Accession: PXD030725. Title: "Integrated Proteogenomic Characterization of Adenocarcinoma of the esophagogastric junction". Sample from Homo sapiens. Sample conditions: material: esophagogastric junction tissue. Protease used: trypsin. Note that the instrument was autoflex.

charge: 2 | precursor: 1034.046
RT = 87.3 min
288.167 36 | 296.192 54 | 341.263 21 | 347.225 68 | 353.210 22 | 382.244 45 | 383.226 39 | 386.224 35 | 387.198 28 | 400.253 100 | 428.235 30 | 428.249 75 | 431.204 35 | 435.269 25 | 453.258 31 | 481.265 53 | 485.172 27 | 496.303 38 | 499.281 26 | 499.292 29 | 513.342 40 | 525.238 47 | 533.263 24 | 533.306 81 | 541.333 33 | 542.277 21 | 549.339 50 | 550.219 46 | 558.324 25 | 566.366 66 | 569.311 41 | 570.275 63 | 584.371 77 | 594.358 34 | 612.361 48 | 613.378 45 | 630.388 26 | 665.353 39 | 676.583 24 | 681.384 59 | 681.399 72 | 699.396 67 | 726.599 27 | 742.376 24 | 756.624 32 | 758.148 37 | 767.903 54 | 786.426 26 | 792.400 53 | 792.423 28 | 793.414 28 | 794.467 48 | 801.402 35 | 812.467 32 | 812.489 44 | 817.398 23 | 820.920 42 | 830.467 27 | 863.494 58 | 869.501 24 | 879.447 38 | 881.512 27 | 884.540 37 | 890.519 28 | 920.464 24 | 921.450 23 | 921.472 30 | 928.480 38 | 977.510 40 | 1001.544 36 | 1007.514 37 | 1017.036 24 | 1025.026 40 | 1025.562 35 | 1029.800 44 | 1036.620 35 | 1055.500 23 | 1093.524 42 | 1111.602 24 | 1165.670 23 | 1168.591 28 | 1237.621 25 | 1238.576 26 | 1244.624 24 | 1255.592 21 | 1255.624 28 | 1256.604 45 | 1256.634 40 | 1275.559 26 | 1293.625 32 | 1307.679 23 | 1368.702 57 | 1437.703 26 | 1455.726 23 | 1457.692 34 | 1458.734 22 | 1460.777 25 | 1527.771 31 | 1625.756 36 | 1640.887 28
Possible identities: {"IGGSILASLSTFQQMWISK": 0.99}
Mods: none
Elemental formula: C94H151N23O27S
Calculated monoisotopic mass: 2066.0870 Da
Explained intensity: 33%
Cleavages seen: 11 of 18
Neutral mass: 2066.077 Da
Specificity: one end was not made by the enzyme
Stretches of unproven order: G2-I5, T11-F12, Q14-M15, I17-K19
Identified fragments: 347.225 -> y3; 533.306 -> y4; 792.400 -> y6; 920.464 -> y7; 1168.591 -> y9; 1255.624 -> y10; 1368.702 -> y11; 1455.726 -> y12; 977.510 -> y18²⁺; 428.249 -> b5; 541.333 -> b6; 612.361 -> b7; 699.396 -> b8; 812.489 -> b9; 1237.621 -> y10-H2O; 1238.576 -> y10-NH3; 1437.703 -> y12-H2O; 594.358 -> b7-H2O; 681.399 -> b8-H2O; 794.467 -> b9-H2O; 881.512 -> b10-H2O; 400.253 -> a5; 513.342 -> a6; 584.371 -> a7; 1025.026 -> precursor-H2O²⁺; 1256.634 -> y10 isotope